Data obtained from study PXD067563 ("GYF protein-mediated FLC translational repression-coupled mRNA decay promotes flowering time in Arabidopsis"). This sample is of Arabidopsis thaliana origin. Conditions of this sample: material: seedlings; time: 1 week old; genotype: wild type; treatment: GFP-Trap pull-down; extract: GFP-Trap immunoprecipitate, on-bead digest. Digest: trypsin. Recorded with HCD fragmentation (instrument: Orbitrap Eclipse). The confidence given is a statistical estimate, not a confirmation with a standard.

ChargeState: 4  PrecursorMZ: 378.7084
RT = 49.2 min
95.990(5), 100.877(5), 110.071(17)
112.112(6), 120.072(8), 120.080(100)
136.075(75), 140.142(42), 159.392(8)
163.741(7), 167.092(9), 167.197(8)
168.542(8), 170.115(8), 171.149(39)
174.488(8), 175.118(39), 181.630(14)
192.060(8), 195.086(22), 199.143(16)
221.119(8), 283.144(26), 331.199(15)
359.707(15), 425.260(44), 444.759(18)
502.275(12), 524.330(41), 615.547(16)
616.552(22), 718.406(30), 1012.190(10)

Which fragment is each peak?
Imm-H (110.07), Imm-F (120.08), Imm-Y (136.08), GH-CO internal (167.09), a2 (171.15), y1 (175.12), GH internal (195.09), b2 (199.14), y5^2 (331.20), y6^2 (359.71), y3 (425.26), y8^2 (444.76), y9^2 (502.28), y4 (524.33), y6 (718.41)

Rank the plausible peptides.
VVFYDGLGHVLHR
Match probability: 0.99

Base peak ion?
Peak m/z 120.080 -> Imm-F: the immonium ion of phenylalanine.

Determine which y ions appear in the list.
y1, y3, y4, y5, y6, y8 and y9.

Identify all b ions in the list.
b2.

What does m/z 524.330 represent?
The ion y4 gives the peak at m/z 524.330; it corresponds to the last 4 residues (VLHR), charge 1+.